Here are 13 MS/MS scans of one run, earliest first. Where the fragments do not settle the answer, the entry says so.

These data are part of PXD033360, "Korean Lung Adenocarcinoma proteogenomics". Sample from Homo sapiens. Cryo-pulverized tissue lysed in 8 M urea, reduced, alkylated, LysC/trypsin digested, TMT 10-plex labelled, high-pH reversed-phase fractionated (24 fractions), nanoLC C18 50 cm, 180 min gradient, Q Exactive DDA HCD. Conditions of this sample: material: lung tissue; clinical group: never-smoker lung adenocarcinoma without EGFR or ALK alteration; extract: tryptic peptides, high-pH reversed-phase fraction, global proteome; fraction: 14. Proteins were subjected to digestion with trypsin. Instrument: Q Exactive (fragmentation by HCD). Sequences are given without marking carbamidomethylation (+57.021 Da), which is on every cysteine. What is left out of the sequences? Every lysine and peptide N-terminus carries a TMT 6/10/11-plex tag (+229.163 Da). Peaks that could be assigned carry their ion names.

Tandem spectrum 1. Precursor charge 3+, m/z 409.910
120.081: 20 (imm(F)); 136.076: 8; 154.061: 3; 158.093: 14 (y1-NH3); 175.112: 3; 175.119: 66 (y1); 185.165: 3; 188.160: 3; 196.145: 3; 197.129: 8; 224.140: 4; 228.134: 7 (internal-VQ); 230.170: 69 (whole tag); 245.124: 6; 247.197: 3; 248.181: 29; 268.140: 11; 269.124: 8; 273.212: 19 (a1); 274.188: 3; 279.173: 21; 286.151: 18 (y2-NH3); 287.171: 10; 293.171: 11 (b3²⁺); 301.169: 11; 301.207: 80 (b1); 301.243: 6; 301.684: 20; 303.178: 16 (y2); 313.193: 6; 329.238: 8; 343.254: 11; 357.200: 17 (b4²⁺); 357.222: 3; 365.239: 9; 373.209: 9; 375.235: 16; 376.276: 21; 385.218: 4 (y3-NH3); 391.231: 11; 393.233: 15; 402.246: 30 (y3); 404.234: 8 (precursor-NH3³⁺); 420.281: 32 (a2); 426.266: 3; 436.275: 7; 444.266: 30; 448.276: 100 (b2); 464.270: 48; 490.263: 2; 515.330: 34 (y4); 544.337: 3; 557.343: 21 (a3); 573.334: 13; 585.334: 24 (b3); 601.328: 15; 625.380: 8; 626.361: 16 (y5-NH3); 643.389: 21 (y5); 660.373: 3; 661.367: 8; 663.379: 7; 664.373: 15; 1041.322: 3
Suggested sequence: AFHQLVQR
Est. probability: 99%
Explained intensity: 59%
Backbone bonds with an ion: 7 of 7
Order taken from the database: none

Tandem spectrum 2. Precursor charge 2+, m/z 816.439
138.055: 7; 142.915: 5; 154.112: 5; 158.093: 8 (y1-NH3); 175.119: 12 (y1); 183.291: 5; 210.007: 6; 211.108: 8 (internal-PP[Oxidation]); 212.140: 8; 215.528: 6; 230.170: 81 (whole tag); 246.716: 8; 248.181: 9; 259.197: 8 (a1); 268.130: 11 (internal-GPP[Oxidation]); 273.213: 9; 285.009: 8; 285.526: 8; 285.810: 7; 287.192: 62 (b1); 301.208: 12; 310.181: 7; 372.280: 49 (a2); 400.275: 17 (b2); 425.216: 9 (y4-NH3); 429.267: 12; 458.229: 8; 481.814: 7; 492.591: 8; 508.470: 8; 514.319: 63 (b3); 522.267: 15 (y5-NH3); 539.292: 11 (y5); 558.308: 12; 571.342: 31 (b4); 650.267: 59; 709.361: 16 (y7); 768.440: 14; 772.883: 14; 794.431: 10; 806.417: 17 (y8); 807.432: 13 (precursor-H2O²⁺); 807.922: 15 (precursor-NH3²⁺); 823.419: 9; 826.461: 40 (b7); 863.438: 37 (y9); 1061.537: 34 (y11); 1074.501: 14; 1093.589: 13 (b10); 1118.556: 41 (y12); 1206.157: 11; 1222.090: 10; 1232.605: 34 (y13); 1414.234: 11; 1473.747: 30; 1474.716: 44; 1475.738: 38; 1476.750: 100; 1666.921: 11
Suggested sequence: GLNGPTGPP[Oxidation]GPP[Oxidation]GPR
Est. probability: 70%

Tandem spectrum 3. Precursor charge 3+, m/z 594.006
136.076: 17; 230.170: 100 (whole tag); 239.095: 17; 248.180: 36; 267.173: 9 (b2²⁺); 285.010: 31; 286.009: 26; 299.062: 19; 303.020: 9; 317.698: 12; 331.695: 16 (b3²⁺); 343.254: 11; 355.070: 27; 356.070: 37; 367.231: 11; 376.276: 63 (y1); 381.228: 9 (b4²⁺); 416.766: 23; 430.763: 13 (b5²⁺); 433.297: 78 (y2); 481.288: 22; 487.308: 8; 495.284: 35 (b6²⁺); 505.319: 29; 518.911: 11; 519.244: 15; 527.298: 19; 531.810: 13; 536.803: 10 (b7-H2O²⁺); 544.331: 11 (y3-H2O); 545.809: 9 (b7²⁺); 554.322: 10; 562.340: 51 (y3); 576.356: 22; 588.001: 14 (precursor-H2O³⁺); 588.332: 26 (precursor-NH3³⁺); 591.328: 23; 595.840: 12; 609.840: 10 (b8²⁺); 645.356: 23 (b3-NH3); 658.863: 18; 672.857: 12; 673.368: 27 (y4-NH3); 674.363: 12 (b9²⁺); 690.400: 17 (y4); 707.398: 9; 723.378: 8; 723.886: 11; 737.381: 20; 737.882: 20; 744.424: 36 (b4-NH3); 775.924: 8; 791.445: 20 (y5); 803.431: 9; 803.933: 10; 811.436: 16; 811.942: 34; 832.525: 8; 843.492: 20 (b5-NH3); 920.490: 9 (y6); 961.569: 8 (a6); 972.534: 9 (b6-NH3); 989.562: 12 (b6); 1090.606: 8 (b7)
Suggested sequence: FREVVETQEGK
Est. probability: 99%
Explained intensity: 50%
Backbone bonds with an ion: 9 of 10
Order taken from the database: F1-R2

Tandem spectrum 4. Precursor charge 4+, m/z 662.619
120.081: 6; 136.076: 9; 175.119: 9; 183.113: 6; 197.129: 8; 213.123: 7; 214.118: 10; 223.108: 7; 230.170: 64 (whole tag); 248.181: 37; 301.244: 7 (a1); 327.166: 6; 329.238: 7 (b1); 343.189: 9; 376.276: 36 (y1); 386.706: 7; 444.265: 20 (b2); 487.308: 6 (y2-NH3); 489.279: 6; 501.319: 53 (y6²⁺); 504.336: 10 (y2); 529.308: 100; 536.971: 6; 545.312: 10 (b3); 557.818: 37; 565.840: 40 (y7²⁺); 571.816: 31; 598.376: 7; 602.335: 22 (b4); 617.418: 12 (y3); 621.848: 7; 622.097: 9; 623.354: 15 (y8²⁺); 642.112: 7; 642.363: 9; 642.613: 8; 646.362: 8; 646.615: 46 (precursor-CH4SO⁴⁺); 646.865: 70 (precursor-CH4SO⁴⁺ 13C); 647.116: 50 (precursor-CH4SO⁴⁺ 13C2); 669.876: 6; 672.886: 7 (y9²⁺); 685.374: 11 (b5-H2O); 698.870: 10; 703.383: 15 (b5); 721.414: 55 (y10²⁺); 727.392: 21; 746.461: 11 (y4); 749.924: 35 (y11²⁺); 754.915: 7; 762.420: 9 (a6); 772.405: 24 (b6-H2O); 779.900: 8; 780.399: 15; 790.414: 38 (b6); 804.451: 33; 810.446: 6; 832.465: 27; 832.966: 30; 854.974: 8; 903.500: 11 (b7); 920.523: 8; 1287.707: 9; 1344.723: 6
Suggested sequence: VDTGTSLM[Oxidation]VGPVDEVRELQK
Est. probability: 90%
Explained intensity: 55%
Backbone bonds with an ion: 17 of 19
Order taken from the database: M8-V9, V15-R16

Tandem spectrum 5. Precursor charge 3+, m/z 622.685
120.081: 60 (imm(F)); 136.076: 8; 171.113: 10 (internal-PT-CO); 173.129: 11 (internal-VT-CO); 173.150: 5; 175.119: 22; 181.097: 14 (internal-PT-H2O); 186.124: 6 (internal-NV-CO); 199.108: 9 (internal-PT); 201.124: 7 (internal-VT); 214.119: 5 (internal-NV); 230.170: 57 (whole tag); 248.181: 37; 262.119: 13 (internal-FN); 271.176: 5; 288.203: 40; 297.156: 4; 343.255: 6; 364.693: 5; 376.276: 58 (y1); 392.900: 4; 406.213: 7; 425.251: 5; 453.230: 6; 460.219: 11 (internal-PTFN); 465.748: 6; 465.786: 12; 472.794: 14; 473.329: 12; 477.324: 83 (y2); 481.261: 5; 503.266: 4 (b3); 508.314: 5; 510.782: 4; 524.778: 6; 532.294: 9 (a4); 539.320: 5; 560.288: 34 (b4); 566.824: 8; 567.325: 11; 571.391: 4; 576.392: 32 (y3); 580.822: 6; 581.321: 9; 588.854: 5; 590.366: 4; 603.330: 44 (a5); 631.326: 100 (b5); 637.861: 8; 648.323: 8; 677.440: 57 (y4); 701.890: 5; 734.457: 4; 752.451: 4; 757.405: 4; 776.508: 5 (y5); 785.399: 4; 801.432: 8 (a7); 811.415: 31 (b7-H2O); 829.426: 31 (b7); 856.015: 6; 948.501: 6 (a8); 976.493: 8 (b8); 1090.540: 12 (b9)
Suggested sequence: S[Formyl]TGGAPTFNVTVTK
Est. probability: 50%
Alternatives: ST[Formyl]GGAPTFNVTVTK (prob. 40%)

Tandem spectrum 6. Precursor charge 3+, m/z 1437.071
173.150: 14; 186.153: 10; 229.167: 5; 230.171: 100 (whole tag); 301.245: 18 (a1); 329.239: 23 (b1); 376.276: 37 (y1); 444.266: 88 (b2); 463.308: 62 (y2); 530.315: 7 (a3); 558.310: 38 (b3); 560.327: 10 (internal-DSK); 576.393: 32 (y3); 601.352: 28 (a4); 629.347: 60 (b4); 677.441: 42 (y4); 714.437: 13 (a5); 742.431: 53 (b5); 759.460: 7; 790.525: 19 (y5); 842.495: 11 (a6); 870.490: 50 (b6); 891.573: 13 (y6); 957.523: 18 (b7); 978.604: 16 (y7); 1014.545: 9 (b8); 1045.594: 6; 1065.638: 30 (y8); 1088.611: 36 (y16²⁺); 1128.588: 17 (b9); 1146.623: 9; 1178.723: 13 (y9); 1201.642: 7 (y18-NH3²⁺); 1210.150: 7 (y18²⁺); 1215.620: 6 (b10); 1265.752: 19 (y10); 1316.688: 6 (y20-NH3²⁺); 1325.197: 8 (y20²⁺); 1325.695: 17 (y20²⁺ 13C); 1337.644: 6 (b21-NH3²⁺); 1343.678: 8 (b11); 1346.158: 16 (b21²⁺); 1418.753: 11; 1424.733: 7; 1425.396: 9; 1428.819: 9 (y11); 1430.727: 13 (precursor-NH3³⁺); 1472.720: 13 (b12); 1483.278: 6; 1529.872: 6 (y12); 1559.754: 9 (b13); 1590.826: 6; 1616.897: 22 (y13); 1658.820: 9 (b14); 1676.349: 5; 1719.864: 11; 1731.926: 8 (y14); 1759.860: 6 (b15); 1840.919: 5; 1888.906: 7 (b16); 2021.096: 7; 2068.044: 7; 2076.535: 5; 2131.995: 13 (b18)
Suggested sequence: VDNALQSGNSQESVTEQDSKDSTYSLSSTLTLSK as its M+2 isotope
Est. probability: 98%
Explained intensity: 89%
Backbone bonds with an ion: 31 of 33
Order taken from the database: Q17-D18, S19-K20

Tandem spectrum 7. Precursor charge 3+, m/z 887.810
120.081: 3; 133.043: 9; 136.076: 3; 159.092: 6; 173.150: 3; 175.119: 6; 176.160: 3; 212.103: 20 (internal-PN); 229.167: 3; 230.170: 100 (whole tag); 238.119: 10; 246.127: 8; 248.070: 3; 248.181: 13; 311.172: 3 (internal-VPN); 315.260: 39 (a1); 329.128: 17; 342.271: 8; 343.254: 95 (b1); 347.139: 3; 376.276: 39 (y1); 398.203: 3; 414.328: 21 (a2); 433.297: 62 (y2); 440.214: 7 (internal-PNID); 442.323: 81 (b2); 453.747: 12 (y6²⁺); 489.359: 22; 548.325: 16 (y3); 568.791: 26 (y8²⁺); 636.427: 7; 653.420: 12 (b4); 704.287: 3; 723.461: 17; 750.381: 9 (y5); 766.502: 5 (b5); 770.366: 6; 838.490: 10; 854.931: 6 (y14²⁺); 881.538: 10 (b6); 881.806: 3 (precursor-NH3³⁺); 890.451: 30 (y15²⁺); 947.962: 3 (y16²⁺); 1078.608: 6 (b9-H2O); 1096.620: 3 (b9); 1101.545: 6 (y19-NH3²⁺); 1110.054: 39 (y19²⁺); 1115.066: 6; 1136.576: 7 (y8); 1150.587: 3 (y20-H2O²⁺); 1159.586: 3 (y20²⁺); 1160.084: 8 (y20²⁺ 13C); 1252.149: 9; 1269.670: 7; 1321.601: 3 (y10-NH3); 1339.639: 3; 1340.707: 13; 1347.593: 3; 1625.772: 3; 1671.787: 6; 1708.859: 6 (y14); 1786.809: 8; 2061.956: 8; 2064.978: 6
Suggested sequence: IVPNIDAGSIISDTERSDDGK as its M+1 isotope
Est. probability: 99%
Explained intensity: 74%
Backbone bonds with an ion: 13 of 20
Order taken from the database: P3-N4, G8-S9, I10-D13, T14-E15, S17-D18

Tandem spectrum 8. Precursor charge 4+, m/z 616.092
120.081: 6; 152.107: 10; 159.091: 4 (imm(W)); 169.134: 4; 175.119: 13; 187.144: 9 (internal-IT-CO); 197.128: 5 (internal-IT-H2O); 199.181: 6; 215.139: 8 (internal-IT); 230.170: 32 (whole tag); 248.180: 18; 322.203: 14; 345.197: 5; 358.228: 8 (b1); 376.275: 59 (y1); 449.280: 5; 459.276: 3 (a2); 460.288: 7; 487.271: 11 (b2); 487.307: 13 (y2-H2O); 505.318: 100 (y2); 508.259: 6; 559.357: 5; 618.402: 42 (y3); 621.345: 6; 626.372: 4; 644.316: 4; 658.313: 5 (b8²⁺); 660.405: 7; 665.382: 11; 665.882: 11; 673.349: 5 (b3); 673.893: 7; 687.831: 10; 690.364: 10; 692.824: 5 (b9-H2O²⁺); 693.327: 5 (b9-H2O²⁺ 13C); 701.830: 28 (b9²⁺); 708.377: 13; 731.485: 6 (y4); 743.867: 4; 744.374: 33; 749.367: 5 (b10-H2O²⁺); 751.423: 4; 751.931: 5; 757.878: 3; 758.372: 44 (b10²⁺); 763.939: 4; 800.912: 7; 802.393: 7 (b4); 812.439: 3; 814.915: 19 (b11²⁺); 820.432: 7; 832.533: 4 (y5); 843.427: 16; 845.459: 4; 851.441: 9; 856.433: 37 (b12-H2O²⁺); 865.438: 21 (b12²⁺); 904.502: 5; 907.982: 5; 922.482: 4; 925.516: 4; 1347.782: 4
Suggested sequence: QEWENNRESLITLIEK as its M+1 isotope
Est. probability: 99%
Explained intensity: 61%
Backbone bonds with an ion: 12 of 15
Order taken from the database: N5-E8

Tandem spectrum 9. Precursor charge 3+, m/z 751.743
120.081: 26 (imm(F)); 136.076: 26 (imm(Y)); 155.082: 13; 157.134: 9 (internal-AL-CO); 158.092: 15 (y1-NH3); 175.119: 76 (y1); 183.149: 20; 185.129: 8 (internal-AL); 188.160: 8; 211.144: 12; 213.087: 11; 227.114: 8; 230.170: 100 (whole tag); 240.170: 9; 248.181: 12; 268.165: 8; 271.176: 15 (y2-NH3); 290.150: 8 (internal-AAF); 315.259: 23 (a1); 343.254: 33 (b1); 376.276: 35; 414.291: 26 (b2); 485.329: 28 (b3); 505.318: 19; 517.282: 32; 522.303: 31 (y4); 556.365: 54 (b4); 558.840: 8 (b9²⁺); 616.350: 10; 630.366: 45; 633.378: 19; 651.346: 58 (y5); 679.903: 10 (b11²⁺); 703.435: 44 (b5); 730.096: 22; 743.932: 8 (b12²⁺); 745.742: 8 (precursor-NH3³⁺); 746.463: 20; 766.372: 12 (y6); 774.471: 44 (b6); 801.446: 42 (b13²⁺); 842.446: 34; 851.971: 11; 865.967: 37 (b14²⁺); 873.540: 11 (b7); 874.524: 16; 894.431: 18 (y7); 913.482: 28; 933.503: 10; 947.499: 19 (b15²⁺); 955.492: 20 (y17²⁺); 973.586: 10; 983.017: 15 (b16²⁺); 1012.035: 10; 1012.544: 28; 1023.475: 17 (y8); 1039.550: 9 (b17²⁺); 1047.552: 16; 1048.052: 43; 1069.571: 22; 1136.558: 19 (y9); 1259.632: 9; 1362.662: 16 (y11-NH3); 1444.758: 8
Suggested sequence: LAAAFAVSRLEQDEYALR as its M+1 isotope
Est. probability: 90%
Explained intensity: 62%
Backbone bonds with an ion: 16 of 17
Order taken from the database: S8-R9

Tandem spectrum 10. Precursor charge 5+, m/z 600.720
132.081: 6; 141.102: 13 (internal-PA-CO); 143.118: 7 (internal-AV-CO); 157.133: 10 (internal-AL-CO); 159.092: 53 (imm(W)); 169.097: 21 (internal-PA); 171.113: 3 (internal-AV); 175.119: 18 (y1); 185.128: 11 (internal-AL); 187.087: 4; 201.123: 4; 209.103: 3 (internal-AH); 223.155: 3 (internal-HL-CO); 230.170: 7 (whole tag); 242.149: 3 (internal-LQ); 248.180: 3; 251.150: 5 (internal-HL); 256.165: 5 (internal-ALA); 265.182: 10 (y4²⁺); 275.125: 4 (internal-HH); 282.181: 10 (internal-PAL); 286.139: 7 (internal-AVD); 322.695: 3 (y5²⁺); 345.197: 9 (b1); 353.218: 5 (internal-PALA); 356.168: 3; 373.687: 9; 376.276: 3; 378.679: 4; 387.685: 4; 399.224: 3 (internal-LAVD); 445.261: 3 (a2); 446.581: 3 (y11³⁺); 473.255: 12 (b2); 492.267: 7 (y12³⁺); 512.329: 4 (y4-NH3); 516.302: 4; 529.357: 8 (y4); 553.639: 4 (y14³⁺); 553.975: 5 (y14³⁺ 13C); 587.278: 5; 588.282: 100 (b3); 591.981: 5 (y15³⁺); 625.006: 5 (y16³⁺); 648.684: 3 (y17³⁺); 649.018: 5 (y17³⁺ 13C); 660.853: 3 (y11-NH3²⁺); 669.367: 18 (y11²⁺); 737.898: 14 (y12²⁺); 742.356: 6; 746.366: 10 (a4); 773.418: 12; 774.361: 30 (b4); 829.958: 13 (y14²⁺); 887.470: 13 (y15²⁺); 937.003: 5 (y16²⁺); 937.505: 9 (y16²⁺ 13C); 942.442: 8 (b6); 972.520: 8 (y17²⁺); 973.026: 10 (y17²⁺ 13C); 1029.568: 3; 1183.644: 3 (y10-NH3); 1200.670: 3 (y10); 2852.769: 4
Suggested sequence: DQDWPALAVDLAHHLQVSEDVVRR as its M+1 isotope
Est. probability: 99%
Explained intensity: 88%
Backbone bonds with an ion: 15 of 23
Order taken from the database: P5-A6, L11-A12, L15-E19, V21-R23

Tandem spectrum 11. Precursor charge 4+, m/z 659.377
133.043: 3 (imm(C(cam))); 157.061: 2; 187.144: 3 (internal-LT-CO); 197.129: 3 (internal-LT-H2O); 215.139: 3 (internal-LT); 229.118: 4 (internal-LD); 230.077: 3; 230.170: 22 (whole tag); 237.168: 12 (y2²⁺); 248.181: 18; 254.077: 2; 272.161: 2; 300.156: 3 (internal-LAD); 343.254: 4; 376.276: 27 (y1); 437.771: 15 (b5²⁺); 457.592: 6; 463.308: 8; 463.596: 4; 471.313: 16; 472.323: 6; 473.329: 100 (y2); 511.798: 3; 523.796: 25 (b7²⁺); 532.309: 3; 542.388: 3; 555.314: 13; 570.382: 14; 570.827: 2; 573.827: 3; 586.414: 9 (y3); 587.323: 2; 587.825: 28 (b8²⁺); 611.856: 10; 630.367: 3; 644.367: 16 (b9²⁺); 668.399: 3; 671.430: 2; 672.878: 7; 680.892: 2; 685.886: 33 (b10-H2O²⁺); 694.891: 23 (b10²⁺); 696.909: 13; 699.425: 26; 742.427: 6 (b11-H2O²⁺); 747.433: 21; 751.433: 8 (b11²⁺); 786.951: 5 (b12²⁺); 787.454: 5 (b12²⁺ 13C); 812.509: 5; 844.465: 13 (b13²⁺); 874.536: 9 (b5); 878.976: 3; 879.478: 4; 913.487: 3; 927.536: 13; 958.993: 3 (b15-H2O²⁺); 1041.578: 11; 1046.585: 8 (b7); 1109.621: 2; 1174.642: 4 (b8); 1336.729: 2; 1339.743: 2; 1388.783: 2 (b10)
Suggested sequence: RLFLDGDQLTLADCSLLPK as its M+1 isotope
Est. probability: 99%
Explained intensity: 61%
Backbone bonds with an ion: 11 of 18
Order taken from the database: R1-D5, G6-D7, C14-L16

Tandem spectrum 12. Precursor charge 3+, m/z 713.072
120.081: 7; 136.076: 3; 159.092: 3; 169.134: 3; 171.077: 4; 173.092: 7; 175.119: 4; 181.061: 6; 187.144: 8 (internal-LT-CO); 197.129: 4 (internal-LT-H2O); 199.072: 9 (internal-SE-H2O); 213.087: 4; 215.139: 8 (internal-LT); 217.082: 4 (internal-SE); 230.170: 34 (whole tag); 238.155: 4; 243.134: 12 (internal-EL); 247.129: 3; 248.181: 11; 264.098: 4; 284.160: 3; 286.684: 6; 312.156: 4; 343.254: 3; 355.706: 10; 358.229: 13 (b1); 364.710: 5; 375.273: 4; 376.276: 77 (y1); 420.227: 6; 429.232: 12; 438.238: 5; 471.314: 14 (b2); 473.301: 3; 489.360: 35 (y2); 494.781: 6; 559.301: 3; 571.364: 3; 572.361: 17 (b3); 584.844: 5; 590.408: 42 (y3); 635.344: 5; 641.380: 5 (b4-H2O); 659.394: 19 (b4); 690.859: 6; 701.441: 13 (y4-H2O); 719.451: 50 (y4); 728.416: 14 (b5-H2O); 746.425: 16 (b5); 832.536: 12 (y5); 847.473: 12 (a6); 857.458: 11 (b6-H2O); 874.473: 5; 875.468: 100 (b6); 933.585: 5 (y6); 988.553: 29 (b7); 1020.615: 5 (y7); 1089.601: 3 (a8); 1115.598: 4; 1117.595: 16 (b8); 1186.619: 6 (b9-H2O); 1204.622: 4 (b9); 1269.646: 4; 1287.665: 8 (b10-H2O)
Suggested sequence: QLTSSELESTLETLK
Est. probability: 99%
Explained intensity: 78%
Backbone bonds with an ion: 14 of 14
Order taken from the database: none

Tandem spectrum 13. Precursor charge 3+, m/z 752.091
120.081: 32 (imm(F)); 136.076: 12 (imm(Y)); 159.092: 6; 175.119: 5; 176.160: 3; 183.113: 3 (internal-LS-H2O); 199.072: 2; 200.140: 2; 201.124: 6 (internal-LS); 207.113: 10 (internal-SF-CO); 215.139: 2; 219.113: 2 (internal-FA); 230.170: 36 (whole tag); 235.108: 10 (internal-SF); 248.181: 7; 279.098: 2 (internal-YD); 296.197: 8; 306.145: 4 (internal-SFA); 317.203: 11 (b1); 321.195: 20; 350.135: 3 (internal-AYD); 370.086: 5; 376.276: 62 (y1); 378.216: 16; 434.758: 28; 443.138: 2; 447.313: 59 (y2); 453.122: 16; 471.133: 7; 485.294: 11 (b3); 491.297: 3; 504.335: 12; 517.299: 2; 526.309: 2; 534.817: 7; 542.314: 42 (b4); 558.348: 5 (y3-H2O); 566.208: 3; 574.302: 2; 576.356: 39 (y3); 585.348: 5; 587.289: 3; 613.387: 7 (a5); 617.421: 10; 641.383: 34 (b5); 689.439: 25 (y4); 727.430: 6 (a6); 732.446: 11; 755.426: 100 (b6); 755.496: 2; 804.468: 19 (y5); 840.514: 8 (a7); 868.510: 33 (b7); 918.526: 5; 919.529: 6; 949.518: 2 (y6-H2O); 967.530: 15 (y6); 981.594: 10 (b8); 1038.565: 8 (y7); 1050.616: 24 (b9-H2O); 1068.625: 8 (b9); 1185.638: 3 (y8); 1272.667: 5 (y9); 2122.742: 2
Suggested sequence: SPAGVNLLSFAYDLEAK as its M+1 isotope
Est. probability: 99%
Explained intensity: 76%
Backbone bonds with an ion: 15 of 16
Order taken from the database: P2-A3